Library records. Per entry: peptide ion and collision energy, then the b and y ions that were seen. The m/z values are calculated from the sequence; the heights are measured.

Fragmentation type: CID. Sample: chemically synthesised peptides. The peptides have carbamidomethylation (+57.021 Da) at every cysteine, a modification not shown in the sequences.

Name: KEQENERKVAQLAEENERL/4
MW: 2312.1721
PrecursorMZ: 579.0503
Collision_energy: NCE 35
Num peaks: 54
209.126 2 y3++
258.127 13 b4++
258.145 13 b2
266.148 11 y4++
288.203 79 y2
315.148 4 b5++
330.669 16 y5++
379.669 13 b6++
386.203 31 b3
404.883 27 b10+++
417.246 117 y3
430.709 53 y7++
447.569 18 b11+++
457.720 46 b7++
485.263 165 b12+++
487.251 42 y8++
508.942 604 b13+++
515.246 40 b4
519.290 42 y13+++
521.767 27 b8++
531.289 421 y4
551.280 78 y9++
551.957 449 b14+++
562.304 24 y14+++
571.302 61 b9++
586.799 4 y10++
594.971 226 b15+++
600.318 42 y15+++
606.820 98 b10++
636.333 11 y11++
643.333 59 y16+++
660.331 600 y5
670.849 170 b11++
675.999 131 b17+++
686.019 83 y17+++
700.381 7 y12++
727.392 432 b12++
729.033 559 y18+++
758.332 20 b6
762.910 410 b13++
789.374 999 y6
827.431 196 b14++
860.411 369 y7
891.953 37 b15++
914.433 5 b7
948.974 3 b16++
964.495 6 y16++
973.495 63 y8
1013.495 1 b17++
1028.525 2 y17++
1042.528 2 b8
1101.553 2 y9
1172.591 2 y10
1212.633 3 b10

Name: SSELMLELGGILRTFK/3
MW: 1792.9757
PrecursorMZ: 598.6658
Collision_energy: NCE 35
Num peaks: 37
175.071 21 b2
198.118 1 y3++
276.169 3 y4++
294.181 6 y2
304.114 51 b3
332.711 4 y5++
389.253 19 y6++
395.229 5 y3
417.198 72 b4
446.274 56 y8++
502.816 42 y9++
548.238 49 b5
551.330 13 y4
567.338 283 y10++
623.880 186 y11++
661.323 26 b6
664.414 12 y5
700.384 10 b13++
745.942 651 y13++
750.908 10 b14++
777.498 14 y6
790.365 14 b7
810.463 999 y14++
824.442 12 b15++
834.520 11 y7
853.979 78 y15++
891.541 5 y8
903.449 10 b8
960.471 4 b9
1004.625 2 y9
1017.492 1 b10
1130.576 1 b11
1133.668 1 y10
1243.660 1 b12
1246.752 1 y11
1377.792 1 y12
1399.761 1 b13

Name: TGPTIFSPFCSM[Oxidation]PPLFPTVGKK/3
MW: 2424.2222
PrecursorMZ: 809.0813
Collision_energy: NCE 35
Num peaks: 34
256.129 6 b3
275.208 3 y2
315.203 1 y6++
332.229 7 y3
357.177 11 b4
431.298 5 y4
445.279 4 y8++
470.261 68 b5
532.345 5 y5
542.332 78 y10++
617.329 38 b6
629.398 36 y6
704.361 32 b7
739.381 9 y13++
776.466 46 y7
812.915 2 y14++
861.441 146 y15++
889.551 9 y8
904.957 213 y16++
948.483 11 b9
978.492 999 y17++
986.603 16 y9
1035.034 114 y18++
1083.656 50 y10
1134.084 7 y20++
1140.066 26 b21++
1162.594 16 y21++
1195.545 6 b11
1230.692 6 y11
1317.724 5 y12
1342.581 14 b12
1439.633 1 b13
1477.754 1 y13
1624.823 3 y14

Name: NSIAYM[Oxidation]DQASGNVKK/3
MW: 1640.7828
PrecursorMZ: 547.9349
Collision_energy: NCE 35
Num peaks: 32
147.113 1 y1
202.082 63 b2
273.174 2 y5++
275.208 3 y2
315.166 176 b3
316.690 10 y6++
352.208 6 y7++
374.276 3 y3
386.203 29 b4
416.238 41 y8++
473.751 18 y9++
488.319 5 y4
545.341 1 y5
547.269 1 y10++
549.267 1 b5
628.801 177 y11++
632.373 51 y6
664.319 824 y12++
696.302 11 b6
703.410 22 y7
720.861 999 y13++
748.346 5 b14++
764.377 84 y14++
811.329 3 b7
831.468 5 y8
939.388 1 b8
946.495 4 y9
1010.425 1 b9
1093.531 1 y10
1097.457 1 b10
1268.521 1 b12
1367.590 1 b13

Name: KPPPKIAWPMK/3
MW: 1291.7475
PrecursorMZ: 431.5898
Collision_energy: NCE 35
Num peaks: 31
147.113 23 y1
162.108 1 b3++
188.107 4 y3++
210.634 3 b4++
226.155 37 b2
274.681 7 b5++
278.153 10 y2
281.146 2 y4++
316.665 4 y5++
323.208 40 b3
331.223 36 b6++
366.742 22 b7++
373.207 98 y6++
375.206 66 y3
420.261 55 b4
459.782 11 b8++
485.781 22 y8++
508.308 18 b9++
534.307 287 y9++
548.355 142 b5
561.285 76 y4
573.828 93 b10++
582.834 999 y10++
632.323 115 y5
661.440 6 b6
732.477 2 b7
745.407 36 y6
873.502 2 y7
918.556 2 b8
970.554 8 y8
1067.607 1 y9

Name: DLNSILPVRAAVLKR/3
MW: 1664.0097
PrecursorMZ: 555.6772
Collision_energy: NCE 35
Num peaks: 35
175.119 41 y1
229.118 75 b2
258.187 6 y4++
303.214 8 y2
329.224 10 y6++
343.161 64 b3
407.275 35 y7++
416.298 25 y3
430.193 110 b4
456.809 27 y8++
504.795 28 b9++
505.335 432 y9++
515.366 93 y4
540.314 42 b10++
561.877 396 y10++
575.833 10 b11++
586.404 20 y5
618.419 349 y11++
625.367 25 b12++
656.361 54 b6
657.441 51 y6
661.935 358 y12++
681.909 5 b13++
718.957 999 y13++
753.414 11 b7
775.499 8 y14++
813.542 8 y7
852.483 7 b8
912.610 4 y8
1008.584 2 b9
1009.663 1 y9
1079.621 1 b10
1150.658 2 b11
1249.726 1 b12
1362.810 1 b13

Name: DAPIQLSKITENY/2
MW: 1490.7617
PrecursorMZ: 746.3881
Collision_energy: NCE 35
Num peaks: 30
284.124 22 b3
296.124 154 y2
384.200 1 y6++
397.208 43 b4
425.167 58 y3
427.243 2 b8++
427.716 2 y7++
483.785 7 b9++
525.267 72 b5
526.214 203 y4
534.308 51 b10++
548.288 10 y9++
598.830 85 b11++
638.351 233 b6
639.298 161 y5
653.356 999 y11++
655.851 651 b12++
688.875 26 y12++
725.383 121 b7
767.393 117 y6
853.478 161 b8
854.425 310 y7
966.562 492 b9
967.509 370 y8
1067.609 265 b10
1095.568 131 y9
1196.652 300 b11
1208.652 11 y10
1305.705 12 y11
1310.695 8 b12

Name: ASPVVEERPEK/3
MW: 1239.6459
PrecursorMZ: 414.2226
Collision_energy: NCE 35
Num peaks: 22
147.113 1 y1
159.076 76 b2
187.108 1 y3++
256.129 1 b3
265.158 1 y4++
329.680 20 y5++
355.198 1 b4
373.208 2 y3
394.201 15 y6++
434.730 1 b8++
443.735 8 y7++
454.266 1 b5
483.256 1 b9++
493.269 6 y8++
529.309 1 y4
541.796 999 y9++
547.777 3 b10++
583.309 2 b6
585.312 4 y10++
658.352 1 y5
787.394 1 y6
886.463 1 y7

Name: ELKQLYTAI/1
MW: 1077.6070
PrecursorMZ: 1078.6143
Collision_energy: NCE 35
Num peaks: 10
371.229 31 b3
467.250 4 y4
499.287 118 b4
612.372 145 b5
708.393 89 y6
775.435 359 b6
836.488 236 y7
876.483 310 b7
947.520 999 b8
949.572 115 y8

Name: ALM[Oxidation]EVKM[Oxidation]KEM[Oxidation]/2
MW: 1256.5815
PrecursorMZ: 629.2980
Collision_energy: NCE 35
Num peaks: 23
185.128 28 b2
295.096 111 y2
332.164 118 b3
344.689 15 b6++
399.198 13 y6++
418.206 22 b7++
423.191 215 y3
461.206 232 b4
463.720 60 y7++
482.254 123 b8++
537.237 999 y8++
546.775 908 b9++
560.275 271 b5
570.226 393 y4
593.779 132 y9++
688.370 22 b6
698.321 528 y5
797.390 282 y6
835.405 89 b7
926.432 250 y7
963.500 225 b8
1073.468 49 y8
1092.543 141 b9

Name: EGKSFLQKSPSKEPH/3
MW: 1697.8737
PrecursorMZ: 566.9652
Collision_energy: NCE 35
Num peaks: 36
156.077 2 y1
187.071 7 b2
253.130 947 y2
255.637 7 y4++
275.137 2 b5++
299.153 6 y5++
315.166 11 b3
347.680 235 y6++
382.172 226 y3
391.196 538 y7++
402.198 28 b4
455.243 97 y8++
459.756 37 b8++
503.272 270 b9++
510.267 119 y4
519.272 108 y9++
549.267 222 b5
551.798 87 b10++
575.814 53 y10++
595.314 15 b11++
597.299 69 y5
649.349 106 y11++
659.362 155 b12++
662.351 35 b6
692.865 638 y12++
694.352 999 y6
723.883 722 b13++
772.409 643 b14++
781.384 571 y7
785.423 46 y14++
790.409 91 b7
909.479 47 y8
918.504 151 b8
1005.536 12 b9
1037.537 3 y9
1317.716 2 b12

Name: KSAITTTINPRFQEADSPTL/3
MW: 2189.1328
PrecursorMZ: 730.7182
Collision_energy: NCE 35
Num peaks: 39
233.150 7 y2
251.155 2 b5++
287.171 2 b3
330.202 103 y3
400.255 9 b4
408.745 3 b8++
417.234 56 y4
465.766 5 b9++
501.303 9 b5
514.293 22 b10++
532.261 11 y5
582.288 9 y10++
592.343 35 b11++
602.351 17 b6
603.298 42 y6
630.815 17 y11++
665.878 57 b12++
687.836 140 y12++
703.398 33 b7
744.378 4 y13++
794.428 101 b14++
794.902 101 y14++
816.483 21 b8
829.947 104 b15++
845.426 2 y15++
860.400 9 y8
887.460 520 b16++
895.950 10 y16++
930.976 999 b17++
952.492 4 y17++
979.503 37 b18++
1007.468 15 y9
1027.578 3 b10
1030.026 207 b19++
1031.526 49 y19++
1183.679 1 b11
1260.622 3 y11
1330.748 3 b12
1374.665 3 y12

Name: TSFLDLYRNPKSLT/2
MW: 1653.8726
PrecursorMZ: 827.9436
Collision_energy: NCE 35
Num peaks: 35
233.150 8 y2
320.182 13 y3
336.155 51 b3
408.240 20 y7++
448.277 37 y4
449.239 35 b4
498.761 30 b8++
545.329 311 y5
546.314 188 y9++
555.783 35 b9++
564.266 169 b5
603.828 82 y10++
604.309 35 b10++
659.372 397 y6
660.370 180 y11++
668.356 166 b11++
677.350 130 b6
711.872 766 b12++
733.904 147 y12++
768.414 999 b13++
777.420 168 y13++
815.473 113 y7
840.414 42 b7
978.537 307 y8
996.515 389 b8
1091.621 263 y9
1110.558 751 b9
1206.648 174 y10
1207.611 135 b10
1319.732 47 y11
1335.706 165 b11
1422.738 9 b12
1466.800 13 y12
1535.822 3 b13
1553.832 1 y13

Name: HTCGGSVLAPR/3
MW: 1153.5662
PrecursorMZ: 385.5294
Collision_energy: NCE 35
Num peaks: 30
120.061 9 b2++
172.108 18 y3++
175.119 56 y1
200.076 12 b3++
228.587 260 b4++
228.650 260 y4++
239.114 52 b2
257.097 18 b5++
272.172 214 y2
278.184 88 y5++
300.613 66 b6++
321.700 39 y6++
343.209 539 y3
350.148 524 b7++
350.211 524 y7++
378.722 215 y8++
399.145 12 b3
406.690 675 b8++
442.208 196 b9++
456.166 999 b4
456.293 999 y4
509.261 12 y10++
513.187 124 b5
555.361 35 y5
600.219 108 b6
642.393 14 y6
699.288 215 b7
699.415 215 y7
812.372 8 b8
883.409 1 b9